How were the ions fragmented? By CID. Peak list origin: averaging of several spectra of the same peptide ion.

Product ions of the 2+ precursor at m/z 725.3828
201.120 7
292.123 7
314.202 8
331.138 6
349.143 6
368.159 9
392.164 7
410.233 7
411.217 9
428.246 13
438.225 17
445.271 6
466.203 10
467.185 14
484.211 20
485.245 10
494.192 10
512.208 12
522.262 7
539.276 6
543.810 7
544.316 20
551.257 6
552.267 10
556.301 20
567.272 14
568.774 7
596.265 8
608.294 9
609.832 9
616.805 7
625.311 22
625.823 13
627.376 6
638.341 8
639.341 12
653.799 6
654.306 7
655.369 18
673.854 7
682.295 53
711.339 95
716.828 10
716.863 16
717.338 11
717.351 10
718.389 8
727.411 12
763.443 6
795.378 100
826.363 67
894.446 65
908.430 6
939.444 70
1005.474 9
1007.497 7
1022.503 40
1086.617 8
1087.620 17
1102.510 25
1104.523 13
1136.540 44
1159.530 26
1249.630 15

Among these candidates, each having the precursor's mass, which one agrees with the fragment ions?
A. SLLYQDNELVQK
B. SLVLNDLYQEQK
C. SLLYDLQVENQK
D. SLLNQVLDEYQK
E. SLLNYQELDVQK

Best fit: D
Number of matched b and y ions: 6 for A, 3 for B, 6 for C, 15 for D and 8 for E.

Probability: 0.99
Annotated peaks:
- b2, 201.120
- int YQ, 292.123
- b3, 314.202
- b4-H2O, 410.233
- b4-NH3, 411.217
- b4, 428.246
- y3, 438.225
- b5-NH3, 539.276
- b5, 556.301
- y4, 567.272
- y9^2, 568.774
- y10-NH3^2, 616.805
- y10^2, 625.311
- y10^2 iso1, 625.823
- a6, 627.376
- b6-NH3, 638.341
- b6, 655.369
- y5, 682.295
- p-NH3^2, 716.863
- y6, 795.378
- y7, 894.446
- y8-NH3, 1005.474
- y8, 1022.503
- y9, 1136.540
- y10, 1249.630